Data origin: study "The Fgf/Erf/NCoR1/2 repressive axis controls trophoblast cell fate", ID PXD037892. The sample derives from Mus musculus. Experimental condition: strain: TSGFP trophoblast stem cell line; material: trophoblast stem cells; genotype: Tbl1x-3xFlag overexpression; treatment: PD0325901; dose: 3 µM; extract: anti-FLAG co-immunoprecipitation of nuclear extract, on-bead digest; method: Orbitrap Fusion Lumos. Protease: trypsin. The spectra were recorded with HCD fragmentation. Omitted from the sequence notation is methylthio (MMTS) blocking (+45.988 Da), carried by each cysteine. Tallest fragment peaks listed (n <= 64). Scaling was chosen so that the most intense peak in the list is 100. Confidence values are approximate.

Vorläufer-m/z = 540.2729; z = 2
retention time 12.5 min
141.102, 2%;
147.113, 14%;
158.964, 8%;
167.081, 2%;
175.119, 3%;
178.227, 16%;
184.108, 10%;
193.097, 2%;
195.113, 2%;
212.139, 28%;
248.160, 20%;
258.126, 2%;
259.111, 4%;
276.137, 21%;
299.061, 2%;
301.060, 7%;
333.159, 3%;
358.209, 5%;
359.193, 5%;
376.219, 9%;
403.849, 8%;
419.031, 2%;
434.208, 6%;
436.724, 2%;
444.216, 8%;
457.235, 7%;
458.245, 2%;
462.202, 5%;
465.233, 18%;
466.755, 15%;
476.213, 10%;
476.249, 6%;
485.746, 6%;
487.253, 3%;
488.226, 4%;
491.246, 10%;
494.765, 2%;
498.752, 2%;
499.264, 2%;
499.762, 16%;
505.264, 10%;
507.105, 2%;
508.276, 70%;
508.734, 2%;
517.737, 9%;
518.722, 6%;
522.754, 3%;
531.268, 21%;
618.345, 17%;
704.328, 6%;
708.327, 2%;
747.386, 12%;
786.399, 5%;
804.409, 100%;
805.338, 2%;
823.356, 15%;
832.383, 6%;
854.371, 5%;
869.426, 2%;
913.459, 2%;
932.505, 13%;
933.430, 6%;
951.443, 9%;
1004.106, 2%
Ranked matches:
* M[Oxidation]KGELEQTK | 0.99
PTMs: oxidation on M1
Formula: C44H78N12O17S
Monoisotopic mass: 1078.5329 Da
Mass error: -1.5 ppm
Explained intensity: 65%
Source protein: Pre-mRNA-splicing regulator WTAP (Wtap, Q9ER69)
Taxon: Mus musculus
Observed mass: 1078.531 Da
Labelled peaks:
147.113  y1
248.160  y2
376.219  y3
505.264  y4
618.345  y5
747.386  y6
804.409  y7
932.505  y8
466.755  y8^2
276.137  b2
333.159  b3
462.202  b4
704.328  b6
832.383  b7
933.430  b8
358.209  y3-H2O
359.193  y3-NH3
487.253  y4-H2O
786.399  y7-H2O
458.245  y8-NH3^2
212.139  b2-CH4SO
258.126  b2-H2O
259.111  b2-NH3
434.208  a4
508.276  p-CH4SO^2
531.268  p-H2O^2